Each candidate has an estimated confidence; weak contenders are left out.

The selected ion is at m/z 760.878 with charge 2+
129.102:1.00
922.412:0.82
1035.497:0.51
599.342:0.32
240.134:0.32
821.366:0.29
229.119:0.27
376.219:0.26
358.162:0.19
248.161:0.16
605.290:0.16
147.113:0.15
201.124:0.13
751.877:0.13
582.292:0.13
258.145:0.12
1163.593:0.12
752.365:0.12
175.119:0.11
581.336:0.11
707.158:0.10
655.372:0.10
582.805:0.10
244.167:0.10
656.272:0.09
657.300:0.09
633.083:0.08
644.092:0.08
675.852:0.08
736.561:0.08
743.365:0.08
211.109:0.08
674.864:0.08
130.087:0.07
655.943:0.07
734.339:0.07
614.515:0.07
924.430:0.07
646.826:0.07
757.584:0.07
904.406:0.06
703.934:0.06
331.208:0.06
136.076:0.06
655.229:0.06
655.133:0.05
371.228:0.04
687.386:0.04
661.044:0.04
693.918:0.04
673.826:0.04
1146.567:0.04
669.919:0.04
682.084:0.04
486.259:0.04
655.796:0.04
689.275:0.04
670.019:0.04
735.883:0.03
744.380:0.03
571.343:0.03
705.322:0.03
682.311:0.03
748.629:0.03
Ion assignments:
- y1 +K, 147.113
- y2 +T, 248.161
- y4 +GA, 376.219
- y7 +GGD, 605.290
- y8 +E, 734.339
- y9 +S, 821.366
- y10 +T, 922.412
- y11 +I, 1035.497
- y12 +K, 1163.593
- y13²⁺ +E, 646.826
- b2 +[+27.9949]-TV, 229.119
- b3 +E, 358.162
- b4 +K, 486.259
- b5 +I, 599.342
- y1-H2O, 129.102
- y1-NH3, 130.087
- y10-H2O, 904.406
- y12-NH3, 1146.567
- b2-H2O, 211.109
- b5-H2O, 581.336
- a2, 201.124
- a5, 571.343
- prec-H2O²⁺, 751.877
- prec-NH3²⁺, 752.365
- EK-H2O internal, 240.134
- EK internal, 258.145
- EKI internal, 371.228
Best match: [+27.9949]-TVEKITSEGGDGATK
Conf.: 0.90
Molecular formula: C62H105N17O27; Calculated mass: 1519.7366 Da; Intensity explained: 71%; Organism: Homo sapiens; Observed mass: 1519.741 Da; Order taken from the database: T1-V2, G9-D11, G12-A13

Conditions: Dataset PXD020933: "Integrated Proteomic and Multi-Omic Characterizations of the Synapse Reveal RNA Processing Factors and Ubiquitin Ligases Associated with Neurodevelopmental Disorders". The study's record names Homo sapiens and Mus musculus. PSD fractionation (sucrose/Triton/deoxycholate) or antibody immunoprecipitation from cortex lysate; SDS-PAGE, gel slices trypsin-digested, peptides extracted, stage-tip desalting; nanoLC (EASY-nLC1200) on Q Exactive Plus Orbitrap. Sample conditions: strain: hiPSC-derived induced neurons; material: induced neurons; time: 3 weeks; extract: postsynaptic density fraction. Protein cleavage by trypsin. Fragmentation method: HCD.